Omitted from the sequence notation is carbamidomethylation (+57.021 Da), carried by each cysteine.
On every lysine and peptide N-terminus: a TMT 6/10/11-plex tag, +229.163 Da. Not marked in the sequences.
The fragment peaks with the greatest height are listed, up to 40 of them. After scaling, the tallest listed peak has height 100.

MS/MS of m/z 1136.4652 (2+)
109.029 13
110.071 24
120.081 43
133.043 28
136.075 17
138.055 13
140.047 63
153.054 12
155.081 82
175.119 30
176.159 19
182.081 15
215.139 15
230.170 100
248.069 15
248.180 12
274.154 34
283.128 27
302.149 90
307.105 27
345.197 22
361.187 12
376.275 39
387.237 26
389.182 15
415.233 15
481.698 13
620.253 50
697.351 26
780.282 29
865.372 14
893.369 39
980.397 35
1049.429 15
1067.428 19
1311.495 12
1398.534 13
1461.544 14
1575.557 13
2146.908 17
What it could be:
1. DCDCLSSCTCSPGFLTY	almost certain, 99%
Mass error: +0.1 ppm
Matched intensity: 55%
Backbone bonds with an ion: 9 of 16
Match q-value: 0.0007
Observed mass: 2270.916 Da
Residues the ladder does not order: C2-D3, C8-S11, P12-L15
Fragment annotation: immonium F 120.081, immonium C(cam) 133.043, immonium Y 136.075, y1 182.081, cleaved tag 230.170, y2 283.128, int(PGF) 302.149, b1 345.197, int(SPGF) 389.182, int(PGFL) 415.233, b3 620.253, y6 697.351, b4 780.282, a5 865.372, b5 893.369, b6 980.397, b7-18 1049.429, b7 1067.428, b11 1575.557

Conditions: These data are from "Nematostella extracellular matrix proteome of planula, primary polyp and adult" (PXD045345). The sample originates from Nematostella vectensis. Sample conditions: material: decellularized mesoglea (extracellular matrix). The proteins were cleaved with trypsin. The experiment used Q Exactive as its mass spectrometer.